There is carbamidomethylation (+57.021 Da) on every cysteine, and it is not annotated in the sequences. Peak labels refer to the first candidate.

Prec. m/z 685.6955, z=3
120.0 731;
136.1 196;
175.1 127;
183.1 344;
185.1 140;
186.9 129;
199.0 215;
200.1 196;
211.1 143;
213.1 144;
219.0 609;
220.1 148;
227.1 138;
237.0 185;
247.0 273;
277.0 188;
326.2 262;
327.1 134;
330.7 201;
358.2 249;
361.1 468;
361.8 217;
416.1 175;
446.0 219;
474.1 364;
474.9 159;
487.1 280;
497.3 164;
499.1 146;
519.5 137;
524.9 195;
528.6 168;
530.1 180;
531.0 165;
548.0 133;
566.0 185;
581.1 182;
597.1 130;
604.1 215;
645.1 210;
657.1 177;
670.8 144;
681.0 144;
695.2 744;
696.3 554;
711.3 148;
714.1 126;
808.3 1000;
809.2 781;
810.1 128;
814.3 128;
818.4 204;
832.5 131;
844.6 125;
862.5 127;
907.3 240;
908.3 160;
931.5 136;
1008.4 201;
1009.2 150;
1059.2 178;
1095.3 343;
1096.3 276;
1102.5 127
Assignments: 120.0 (immonium F); 175.1 (y1); 211.1 (y3²⁺); 219.0 (a2); 247.0 (b2); 361.1 (b3); 474.1 (b4); 474.9 (b4 iso1); 581.1 (y4); 681.0 (b12²⁺); 695.2 (y5); 808.3 (y6); 814.3 (b7-NH3); 907.3 (y7); 908.3 (y7 iso1); 1008.4 (y8); 1009.2 (y8 iso1); 1095.3 (y9); 1096.3 (y9 iso1)
Rank 1: FVNLPIFESTVLNCFVR (confidence 0.99)
Modified residues: only the fixed ones
Molecular formula: C96H147N23O25S
Calculated monoisotopic mass: 2054.0659 Da
Mass error: -0.6 ppm
Order not shown by the fragments: F1-V2, P5-E8, F15-V16

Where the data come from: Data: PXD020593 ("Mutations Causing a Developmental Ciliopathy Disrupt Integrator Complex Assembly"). Species listed for the study: Drosophila melanogaster and Homo sapiens. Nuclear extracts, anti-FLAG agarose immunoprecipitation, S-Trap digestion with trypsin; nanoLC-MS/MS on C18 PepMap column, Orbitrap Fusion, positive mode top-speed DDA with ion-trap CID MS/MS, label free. The sample: strain: S2. The protease here was trypsin. Instrument used: Orbitrap Fusion. Fragment tolerance: 0.5 m/z.